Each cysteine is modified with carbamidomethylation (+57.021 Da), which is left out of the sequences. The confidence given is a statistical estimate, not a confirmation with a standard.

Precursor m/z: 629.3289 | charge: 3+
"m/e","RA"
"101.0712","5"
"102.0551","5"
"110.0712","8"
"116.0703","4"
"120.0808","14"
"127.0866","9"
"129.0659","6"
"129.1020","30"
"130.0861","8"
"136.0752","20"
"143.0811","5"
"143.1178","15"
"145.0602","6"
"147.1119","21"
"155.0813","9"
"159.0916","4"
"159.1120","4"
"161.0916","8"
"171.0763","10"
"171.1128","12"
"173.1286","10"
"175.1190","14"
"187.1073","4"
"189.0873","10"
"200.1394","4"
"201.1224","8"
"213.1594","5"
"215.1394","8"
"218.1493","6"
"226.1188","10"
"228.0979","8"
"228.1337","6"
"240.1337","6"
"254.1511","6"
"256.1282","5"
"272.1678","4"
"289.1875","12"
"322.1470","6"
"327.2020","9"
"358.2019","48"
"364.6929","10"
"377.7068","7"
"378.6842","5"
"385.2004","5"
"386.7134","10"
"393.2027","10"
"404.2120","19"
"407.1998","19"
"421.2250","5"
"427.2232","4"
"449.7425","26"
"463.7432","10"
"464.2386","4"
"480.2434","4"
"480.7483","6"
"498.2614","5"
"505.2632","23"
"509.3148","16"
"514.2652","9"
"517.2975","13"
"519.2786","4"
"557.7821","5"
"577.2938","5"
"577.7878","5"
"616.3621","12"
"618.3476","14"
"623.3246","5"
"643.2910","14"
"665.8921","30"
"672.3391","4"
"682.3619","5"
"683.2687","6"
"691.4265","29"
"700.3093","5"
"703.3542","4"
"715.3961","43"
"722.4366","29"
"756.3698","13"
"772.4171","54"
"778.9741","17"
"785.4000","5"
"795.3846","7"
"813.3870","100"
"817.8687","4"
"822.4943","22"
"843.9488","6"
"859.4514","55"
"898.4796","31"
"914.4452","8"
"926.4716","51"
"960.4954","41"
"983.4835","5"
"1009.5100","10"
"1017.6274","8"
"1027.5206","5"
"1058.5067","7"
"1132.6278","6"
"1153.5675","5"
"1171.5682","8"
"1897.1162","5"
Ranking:
1. PMREELGITSGPTIDAAK [confident]
Modifications: none
Theoretical neutral mass: 1884.9615 Da
Peak assignments: 102.0551 [imm. E]; 127.0866 [GP-CO internal]; 129.1020 [y1-H2O]; 130.0861 [y1-NH3]; 143.0811 [AA internal]; 143.1178 [LG-CO internal]; 145.0602 [SG internal]; 147.1119 [y1]; 155.0813 [GP internal]; 161.0916 [TS-CO internal]; 171.0763 [TS-H2O internal]; 171.1128 [LG internal]; 189.0873 [TS internal]; 200.1394 [y2-H2O]; 201.1224 [y2-NH3]; 215.1394 [IT internal]; 218.1493 [y2]; 256.1282 [GPT internal]; 289.1875 [y3]; 322.1470 [b5^2]; 358.2019 [y7^2]; 377.7068 [y8-H2O^2]; 378.6842 [b6^2]; 385.2004 [b3]; 386.7134 [y8^2]; 404.2120 [y4]; 407.1998 [b7^2]; 421.2250 [y9-H2O^2]; 463.7432 [b8^2]; 480.7483 [y10^2]; 505.2632 [b9-H2O^2]; 514.2652 [b9^2]; 517.2975 [y5]; 557.7821 [b10^2]; 577.2938 [b11-H2O^2]; 618.3476 [y6]; 623.3246 [parent-H2O^3]; 643.2910 [b5]; 715.3961 [y7]; 756.3698 [b6]; 772.4171 [y8]; 785.4000 [a7]; 795.3846 [b7-H2O]; 813.3870 [b7]; 859.4514 [y9]; 898.4796 [a8]; 926.4716 [b8]; 960.4954 [y10]; 1009.5100 [b9-H2O]; 1027.5206 [b9]; 1153.5675 [b11-H2O]; 1171.5682 [b11]

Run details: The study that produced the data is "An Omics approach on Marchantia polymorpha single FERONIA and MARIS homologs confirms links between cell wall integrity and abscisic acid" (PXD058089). Derived from Marchantia polymorpha. Conditions of this sample: run type: fraction series; material: thallus with rhizoids; pooled conditions: Tak-1, Tak-2, Mpfer-1, Mpmri-1; extract: strong cation exchange fractionation; fraction: SCX fraction 8. The protease here was trypsin. These are HCD spectra acquired on Q Exactive Plus.